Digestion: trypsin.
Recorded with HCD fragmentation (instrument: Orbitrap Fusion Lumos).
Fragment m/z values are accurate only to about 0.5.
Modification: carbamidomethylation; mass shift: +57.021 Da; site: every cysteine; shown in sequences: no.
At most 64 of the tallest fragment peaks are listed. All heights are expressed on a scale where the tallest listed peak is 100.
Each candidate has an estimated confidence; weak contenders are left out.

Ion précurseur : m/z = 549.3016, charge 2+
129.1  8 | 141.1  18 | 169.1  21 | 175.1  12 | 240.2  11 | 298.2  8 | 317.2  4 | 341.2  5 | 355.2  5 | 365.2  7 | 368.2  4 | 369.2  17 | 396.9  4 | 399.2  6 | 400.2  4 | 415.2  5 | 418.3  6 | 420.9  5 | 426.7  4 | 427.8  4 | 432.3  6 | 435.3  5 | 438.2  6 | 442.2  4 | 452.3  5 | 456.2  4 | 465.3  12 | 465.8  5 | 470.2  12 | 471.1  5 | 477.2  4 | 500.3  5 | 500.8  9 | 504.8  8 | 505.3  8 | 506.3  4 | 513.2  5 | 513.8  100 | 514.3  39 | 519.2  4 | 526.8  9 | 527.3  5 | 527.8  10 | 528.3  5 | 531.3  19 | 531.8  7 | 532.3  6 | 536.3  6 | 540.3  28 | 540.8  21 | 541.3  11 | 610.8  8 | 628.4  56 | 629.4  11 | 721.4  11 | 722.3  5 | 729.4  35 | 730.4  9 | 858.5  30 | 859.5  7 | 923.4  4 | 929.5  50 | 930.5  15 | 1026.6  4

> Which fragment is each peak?
  175.1 y1
  432.3 y3
  531.3 y4
  628.4 y5
  729.4 y6
  365.2 y6^2+
  858.5 y7
  929.5 y8
  465.3 y8^2+
  1026.6 y9
  513.8 y9^2+
  169.1 b2
  240.2 b3
  369.2 b4
  470.2 b5
  923.4 b9
  415.2 y3-17
  513.2 y4-18
  504.8 y9-18^2+
  452.3 b5-18
  141.1 a2
  341.2 a4
  442.2 a5
  540.3 precursor-18^2+
  471.1 b5 isotope
  629.4 y5 isotope
  730.4 y6 isotope
  859.5 y7 isotope
  930.5 y8 isotope

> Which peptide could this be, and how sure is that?
- APAETPVKER - 0.99